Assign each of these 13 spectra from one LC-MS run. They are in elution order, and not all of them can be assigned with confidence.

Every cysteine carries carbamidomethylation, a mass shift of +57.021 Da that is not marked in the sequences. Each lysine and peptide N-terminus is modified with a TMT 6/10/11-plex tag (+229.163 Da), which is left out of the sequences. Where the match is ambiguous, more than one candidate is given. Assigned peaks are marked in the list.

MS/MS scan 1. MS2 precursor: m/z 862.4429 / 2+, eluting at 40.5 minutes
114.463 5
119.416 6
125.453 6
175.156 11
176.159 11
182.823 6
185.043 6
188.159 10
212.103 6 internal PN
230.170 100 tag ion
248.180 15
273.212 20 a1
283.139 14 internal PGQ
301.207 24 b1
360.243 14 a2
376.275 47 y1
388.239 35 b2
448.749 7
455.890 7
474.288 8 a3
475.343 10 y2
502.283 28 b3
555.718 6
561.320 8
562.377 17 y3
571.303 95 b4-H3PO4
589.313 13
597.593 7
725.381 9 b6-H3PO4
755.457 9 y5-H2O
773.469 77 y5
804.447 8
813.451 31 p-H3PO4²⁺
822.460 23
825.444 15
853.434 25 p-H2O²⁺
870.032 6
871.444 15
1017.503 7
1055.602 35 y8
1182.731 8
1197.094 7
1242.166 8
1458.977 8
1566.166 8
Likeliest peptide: ASNS(+79.97)PGQPNSVK (secure, 99%)

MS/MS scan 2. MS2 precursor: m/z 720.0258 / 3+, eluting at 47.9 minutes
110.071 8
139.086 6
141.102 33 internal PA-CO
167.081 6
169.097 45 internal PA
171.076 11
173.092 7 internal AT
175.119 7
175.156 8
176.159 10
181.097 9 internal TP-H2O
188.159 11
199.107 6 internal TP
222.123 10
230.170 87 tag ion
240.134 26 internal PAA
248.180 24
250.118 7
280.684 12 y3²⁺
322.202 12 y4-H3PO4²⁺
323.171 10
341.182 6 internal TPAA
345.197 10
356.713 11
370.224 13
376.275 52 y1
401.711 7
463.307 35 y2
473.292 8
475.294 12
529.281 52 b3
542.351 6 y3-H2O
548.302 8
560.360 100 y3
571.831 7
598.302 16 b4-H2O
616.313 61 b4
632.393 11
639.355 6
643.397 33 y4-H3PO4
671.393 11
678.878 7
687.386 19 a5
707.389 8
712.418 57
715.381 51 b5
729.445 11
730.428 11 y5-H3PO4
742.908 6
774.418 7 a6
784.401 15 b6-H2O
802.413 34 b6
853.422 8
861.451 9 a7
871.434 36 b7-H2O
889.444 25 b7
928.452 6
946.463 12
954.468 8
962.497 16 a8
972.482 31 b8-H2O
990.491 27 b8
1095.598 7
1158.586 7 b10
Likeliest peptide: PSDSVSSTPAATST(+79.97)PSK (probable, 95%)

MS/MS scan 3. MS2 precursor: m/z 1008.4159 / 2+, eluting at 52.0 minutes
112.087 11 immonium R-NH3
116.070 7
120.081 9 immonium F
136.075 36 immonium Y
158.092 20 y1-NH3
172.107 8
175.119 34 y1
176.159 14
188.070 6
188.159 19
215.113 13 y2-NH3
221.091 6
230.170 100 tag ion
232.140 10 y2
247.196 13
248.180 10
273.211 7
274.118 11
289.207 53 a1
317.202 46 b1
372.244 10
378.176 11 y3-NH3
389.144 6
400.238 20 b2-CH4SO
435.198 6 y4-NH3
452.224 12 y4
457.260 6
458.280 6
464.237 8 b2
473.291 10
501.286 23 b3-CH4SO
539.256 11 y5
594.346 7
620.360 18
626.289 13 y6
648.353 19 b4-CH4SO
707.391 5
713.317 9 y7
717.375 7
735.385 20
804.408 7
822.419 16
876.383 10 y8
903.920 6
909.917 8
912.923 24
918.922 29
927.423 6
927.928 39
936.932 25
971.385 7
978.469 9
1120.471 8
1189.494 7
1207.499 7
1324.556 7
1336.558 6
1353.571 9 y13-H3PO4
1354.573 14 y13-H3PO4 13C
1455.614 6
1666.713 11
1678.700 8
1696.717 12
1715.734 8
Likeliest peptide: SM(+15.99)TFS(+79.97)SSSYSSSGYGR (outside chance, 35%) or SM(+15.99)TFSS(+79.97)SSYSSSGYGR (outside chance, 20%) or SM(+15.99)T(+79.97)FSSSSYSSSGYGR (outside chance, 20%) or SM(+15.99)TFSSS(+79.97)SYSSSGYGR (outside chance, 10%)
The peaks do not settle the modification site.

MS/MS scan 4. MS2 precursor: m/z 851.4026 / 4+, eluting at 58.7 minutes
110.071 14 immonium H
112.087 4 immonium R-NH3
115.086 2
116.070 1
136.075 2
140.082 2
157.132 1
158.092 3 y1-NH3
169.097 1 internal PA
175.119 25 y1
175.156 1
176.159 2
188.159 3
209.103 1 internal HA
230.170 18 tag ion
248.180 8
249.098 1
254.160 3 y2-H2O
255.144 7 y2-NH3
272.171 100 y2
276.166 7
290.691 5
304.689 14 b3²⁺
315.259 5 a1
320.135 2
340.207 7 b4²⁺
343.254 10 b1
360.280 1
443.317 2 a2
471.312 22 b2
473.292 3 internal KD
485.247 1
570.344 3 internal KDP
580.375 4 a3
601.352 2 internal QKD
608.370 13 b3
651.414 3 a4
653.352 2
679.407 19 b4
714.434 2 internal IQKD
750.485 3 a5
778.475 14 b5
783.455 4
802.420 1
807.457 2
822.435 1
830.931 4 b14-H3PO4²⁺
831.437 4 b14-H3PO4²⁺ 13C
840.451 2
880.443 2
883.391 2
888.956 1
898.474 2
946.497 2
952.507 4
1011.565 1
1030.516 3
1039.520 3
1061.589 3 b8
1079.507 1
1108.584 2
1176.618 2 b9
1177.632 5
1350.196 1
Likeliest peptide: LQHAVPADDGTTRS(+79.97)PS(+79.97)IDS(+79.97)IQKDPR (uncertain, 40%) or LQHAVPADDGT(+79.97)TRS(+79.97)PS(+79.97)IDSIQKDPR (outside chance, 5%) or LQHAVPADDGT(+79.97)TRS(+79.97)PSIDS(+79.97)IQKDPR (outside chance, 5%) or LQHAVPADDGT(+79.97)TRSPS(+79.97)IDS(+79.97)IQKDPR (outside chance, 5%)
The peaks do not settle the modification site.

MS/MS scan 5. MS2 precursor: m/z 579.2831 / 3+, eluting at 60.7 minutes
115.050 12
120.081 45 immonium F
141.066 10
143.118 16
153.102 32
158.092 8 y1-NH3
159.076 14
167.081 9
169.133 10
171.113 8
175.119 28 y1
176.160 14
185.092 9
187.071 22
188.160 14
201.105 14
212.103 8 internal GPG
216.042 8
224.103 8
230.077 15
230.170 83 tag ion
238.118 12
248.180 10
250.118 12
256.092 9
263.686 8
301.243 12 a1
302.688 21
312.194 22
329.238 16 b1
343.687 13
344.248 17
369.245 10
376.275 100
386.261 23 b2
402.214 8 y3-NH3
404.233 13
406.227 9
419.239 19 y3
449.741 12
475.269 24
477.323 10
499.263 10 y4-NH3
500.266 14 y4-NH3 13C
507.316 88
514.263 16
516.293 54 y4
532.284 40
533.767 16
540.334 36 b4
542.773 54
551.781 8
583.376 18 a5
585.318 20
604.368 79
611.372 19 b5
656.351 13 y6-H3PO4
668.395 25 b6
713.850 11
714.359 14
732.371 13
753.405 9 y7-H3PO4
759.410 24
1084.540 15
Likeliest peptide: VGPGAGESPGT(+79.97)PPFR via the M+1 peak (uncertain, 50%) or VGPGAGES(+79.97)PGTPPFR via the M+1 peak (uncertain, 45%)
The peaks do not settle the modification site.

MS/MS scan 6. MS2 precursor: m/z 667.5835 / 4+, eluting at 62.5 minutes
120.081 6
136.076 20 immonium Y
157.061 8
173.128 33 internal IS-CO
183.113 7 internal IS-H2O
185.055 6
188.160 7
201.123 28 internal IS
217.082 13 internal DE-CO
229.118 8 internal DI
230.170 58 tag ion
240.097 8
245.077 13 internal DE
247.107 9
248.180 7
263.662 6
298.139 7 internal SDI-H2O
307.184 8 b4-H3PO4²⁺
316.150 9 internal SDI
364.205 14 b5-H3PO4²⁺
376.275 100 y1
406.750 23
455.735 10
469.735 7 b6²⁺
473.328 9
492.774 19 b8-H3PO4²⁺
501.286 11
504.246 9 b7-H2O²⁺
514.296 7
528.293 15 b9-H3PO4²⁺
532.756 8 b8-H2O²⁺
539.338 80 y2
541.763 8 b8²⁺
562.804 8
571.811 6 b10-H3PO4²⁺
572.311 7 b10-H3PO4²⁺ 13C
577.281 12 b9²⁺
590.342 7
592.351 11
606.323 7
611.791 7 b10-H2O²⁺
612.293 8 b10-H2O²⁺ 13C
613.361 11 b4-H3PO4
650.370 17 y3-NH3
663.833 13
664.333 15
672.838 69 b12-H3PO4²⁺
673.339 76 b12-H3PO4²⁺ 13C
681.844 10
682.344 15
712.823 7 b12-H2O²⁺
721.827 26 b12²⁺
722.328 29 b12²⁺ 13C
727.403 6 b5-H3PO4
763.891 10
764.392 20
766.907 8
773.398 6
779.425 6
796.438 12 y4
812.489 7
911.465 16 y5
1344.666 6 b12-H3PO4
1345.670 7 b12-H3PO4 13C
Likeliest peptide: RTGS(+79.97)NISGASSDISLDEQYK via the M+1 peak (uncertain, 55%) or RT(+79.97)GSNISGASSDISLDEQYK via the M+1 peak (uncertain, 45%)
The peaks do not settle the modification site.

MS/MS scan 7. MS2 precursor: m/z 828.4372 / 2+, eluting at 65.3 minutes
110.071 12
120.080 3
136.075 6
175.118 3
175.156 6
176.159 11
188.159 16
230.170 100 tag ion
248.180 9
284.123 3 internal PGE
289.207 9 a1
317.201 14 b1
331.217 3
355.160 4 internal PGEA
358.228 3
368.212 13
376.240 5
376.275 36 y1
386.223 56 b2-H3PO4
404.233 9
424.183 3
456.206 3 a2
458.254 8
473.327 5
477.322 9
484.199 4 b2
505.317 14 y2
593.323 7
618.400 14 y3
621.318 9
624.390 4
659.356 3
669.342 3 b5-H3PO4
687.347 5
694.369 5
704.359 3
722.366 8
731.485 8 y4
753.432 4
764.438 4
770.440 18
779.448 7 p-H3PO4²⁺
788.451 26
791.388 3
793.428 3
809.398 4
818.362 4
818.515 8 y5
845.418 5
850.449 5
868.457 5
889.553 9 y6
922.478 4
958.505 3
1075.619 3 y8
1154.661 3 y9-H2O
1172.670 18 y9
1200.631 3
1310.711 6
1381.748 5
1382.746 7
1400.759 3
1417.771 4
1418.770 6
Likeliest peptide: SS(+79.97)PGEASLLEK (secure, 99%)

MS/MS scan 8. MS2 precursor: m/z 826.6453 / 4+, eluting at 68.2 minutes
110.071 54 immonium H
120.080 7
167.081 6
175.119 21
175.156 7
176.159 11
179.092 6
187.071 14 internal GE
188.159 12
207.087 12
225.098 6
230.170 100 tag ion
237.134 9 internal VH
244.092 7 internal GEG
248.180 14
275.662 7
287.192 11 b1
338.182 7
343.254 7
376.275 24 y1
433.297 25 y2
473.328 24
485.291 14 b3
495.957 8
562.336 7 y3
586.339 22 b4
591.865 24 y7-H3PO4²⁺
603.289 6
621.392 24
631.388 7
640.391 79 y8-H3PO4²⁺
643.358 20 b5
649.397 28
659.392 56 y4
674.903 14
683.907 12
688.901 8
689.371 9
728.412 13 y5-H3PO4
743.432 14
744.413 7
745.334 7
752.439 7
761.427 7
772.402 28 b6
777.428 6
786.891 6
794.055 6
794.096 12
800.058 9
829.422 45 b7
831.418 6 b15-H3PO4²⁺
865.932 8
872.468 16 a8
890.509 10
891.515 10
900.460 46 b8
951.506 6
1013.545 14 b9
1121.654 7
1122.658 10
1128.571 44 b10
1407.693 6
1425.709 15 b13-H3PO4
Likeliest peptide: GPTTGEGALDLS(+79.97)DVHS(+79.97)PPKS(+79.97)PEGK (probable, 95%)

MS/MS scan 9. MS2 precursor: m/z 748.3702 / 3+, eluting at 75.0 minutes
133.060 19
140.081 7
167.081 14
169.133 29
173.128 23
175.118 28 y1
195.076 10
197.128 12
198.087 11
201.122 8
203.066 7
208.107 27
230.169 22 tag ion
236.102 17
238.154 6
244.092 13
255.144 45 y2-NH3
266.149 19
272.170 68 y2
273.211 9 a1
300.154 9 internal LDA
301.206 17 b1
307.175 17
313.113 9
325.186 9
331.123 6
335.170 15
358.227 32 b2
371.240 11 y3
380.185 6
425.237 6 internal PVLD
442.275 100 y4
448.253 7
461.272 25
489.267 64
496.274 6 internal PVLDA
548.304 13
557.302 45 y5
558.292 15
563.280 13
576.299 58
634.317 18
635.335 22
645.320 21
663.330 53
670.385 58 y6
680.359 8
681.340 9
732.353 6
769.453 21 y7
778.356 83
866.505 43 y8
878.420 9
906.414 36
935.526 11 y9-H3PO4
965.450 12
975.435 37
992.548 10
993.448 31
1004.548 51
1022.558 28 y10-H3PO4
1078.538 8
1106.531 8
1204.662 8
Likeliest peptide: AGM(+15.99)SSNQSISS(+79.97)PVLDAVPR via the M+2 peak (uncertain, 45%) or AGM(+15.99)S(+79.97)SNQSISSPVLDAVPR via the M+2 peak (outside chance, 25%) or AGM(+15.99)SS(+79.97)NQSISSPVLDAVPR via the M+2 peak (outside chance, 20%)
The peaks do not settle the modification site.

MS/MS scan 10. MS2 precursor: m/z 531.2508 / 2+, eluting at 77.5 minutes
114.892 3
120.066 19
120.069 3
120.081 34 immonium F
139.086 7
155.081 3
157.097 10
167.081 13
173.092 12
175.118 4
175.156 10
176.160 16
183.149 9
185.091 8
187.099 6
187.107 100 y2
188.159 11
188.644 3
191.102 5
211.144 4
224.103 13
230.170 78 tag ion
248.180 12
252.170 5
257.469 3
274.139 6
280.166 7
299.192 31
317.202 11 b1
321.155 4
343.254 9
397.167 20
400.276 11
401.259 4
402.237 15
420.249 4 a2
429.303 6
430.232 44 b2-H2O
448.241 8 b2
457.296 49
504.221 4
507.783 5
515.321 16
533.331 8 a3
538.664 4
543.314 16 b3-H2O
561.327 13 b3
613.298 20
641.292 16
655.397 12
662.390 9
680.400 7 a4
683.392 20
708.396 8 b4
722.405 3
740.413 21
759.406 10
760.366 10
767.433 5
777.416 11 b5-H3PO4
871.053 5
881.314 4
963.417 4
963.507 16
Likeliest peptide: SMIFS(+79.97)PA (secure, 98%)

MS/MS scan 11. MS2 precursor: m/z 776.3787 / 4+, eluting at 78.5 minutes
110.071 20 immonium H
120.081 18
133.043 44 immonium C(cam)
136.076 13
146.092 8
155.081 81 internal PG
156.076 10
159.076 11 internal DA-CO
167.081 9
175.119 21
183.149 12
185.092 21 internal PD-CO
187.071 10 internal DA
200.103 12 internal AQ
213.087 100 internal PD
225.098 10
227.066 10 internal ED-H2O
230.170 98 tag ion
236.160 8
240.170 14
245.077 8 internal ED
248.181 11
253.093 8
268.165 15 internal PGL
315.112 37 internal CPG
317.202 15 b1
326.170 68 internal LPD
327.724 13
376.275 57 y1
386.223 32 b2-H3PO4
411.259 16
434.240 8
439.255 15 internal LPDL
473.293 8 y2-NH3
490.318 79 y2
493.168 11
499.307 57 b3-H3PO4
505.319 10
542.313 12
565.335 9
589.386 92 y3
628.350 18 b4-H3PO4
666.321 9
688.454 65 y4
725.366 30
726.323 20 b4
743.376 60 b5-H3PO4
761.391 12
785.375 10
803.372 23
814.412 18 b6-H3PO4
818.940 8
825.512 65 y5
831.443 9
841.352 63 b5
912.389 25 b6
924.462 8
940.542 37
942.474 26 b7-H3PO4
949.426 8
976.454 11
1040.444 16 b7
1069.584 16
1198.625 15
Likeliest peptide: SS(+79.97)IEDAQCPGLPDLIEENHVVNK (secure, 98%)

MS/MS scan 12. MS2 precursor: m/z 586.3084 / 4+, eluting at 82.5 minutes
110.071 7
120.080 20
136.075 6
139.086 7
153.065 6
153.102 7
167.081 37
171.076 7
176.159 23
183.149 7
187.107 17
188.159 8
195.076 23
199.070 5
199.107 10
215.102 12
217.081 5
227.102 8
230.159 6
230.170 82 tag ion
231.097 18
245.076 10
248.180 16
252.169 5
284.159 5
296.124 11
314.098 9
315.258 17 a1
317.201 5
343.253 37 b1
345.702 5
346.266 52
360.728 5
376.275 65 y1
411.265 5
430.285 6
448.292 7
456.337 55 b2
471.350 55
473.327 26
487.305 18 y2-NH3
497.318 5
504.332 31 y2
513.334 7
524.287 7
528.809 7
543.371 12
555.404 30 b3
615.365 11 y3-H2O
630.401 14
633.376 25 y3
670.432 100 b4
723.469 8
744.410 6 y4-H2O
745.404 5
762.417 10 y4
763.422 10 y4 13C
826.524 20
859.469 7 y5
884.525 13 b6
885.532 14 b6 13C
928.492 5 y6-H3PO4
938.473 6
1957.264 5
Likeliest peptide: LLVDVDESTLS(+79.97)PEEQK via the M+2 peak (favoured, 70%) or LLVDVDES(+79.97)TLSPEEQK via the M+2 peak (outside chance, 20%) or LLVDVDEST(+79.97)LSPEEQK via the M+2 peak (outside chance, 10%)
The peaks do not settle the modification site.

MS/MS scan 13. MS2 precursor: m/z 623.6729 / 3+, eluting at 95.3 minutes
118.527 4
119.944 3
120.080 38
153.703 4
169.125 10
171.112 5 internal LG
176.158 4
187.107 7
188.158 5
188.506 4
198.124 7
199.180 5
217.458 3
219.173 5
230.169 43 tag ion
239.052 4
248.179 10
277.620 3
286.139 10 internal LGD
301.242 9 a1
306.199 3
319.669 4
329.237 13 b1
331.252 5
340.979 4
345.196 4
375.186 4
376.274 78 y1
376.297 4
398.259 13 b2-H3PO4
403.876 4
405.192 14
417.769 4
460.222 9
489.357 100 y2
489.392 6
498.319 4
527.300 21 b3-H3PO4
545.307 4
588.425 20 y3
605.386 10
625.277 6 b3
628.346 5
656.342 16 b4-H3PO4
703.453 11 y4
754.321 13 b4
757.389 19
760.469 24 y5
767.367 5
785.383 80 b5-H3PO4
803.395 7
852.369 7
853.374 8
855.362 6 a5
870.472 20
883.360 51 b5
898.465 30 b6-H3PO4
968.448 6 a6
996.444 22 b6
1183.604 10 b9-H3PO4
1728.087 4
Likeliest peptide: VS(+79.97)EEELLGDVLK (secure, 99%)

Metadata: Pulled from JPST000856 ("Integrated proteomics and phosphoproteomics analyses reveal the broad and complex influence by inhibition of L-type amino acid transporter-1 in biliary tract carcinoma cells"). The sample comes from Homo sapiens. Four biliary tract cancer cell lines were treated with the LAT1-specific inhibitor JPH203 to examine changes in protein expression and phosphorylation signalling. Treated and control samples of each cell line were labelled with tandem mass tags and analysed as whole proteome and as IMAC-enriched phosphoproteome, each labelled set split into several fractions. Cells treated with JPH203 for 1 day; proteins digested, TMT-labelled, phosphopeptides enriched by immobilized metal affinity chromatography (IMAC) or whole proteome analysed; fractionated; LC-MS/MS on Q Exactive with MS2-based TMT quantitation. Sample conditions: strain: KKU-213; material: biliary tract cancer cells; extract: IMAC phosphopeptide enrichment. Proteolysis: trypsin. Instrument of acquisition: Q Exactive.